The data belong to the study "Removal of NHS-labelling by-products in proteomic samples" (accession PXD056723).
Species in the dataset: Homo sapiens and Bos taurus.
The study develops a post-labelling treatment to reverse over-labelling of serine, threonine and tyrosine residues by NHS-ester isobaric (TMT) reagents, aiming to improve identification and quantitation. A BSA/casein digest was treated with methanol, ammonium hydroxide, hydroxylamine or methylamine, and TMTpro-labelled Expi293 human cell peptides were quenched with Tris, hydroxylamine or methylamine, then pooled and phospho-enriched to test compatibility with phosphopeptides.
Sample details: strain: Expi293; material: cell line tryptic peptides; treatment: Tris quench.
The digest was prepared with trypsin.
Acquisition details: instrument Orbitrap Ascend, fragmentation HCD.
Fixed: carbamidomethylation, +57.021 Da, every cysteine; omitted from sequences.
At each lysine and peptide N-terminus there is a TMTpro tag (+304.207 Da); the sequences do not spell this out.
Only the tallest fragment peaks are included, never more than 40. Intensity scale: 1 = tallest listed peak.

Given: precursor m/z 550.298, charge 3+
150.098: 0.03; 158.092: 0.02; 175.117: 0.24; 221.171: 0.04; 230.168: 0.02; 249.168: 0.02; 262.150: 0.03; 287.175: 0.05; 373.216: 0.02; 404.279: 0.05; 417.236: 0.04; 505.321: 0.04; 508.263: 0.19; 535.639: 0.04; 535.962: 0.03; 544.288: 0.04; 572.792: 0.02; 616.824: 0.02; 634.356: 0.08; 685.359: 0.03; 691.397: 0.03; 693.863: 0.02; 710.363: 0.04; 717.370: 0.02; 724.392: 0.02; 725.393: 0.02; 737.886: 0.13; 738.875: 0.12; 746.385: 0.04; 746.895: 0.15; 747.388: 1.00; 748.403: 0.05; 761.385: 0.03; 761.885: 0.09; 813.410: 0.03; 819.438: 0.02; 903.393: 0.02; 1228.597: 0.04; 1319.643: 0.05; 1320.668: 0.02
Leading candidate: VTEGQQERLER [0.99]
Modifications: only the fixed ones; Matched intensity: 36%; Bond coverage: 8 of 10; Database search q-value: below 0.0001; Order not fixed by the main ion series: Q6-E7, L9-E10
Labelled peaks:
175.117 → y(1)
417.236 → y(3)
287.175 → y(4) 2+
508.263 → y(8) 2+
572.792 → y(9) 2+
404.279 → b(1)
505.321 → b(2)
634.356 → b(3)
691.397 → b(4)
819.438 → b(5)
616.824 → b(8) 2+
737.886 → b(10) 2+
158.092 → y(1)-NH3
685.359 → y(5)-NH3
813.410 → y(6)-NH3
1228.597 → y(10)-NH3
544.288 → p-H2O 3+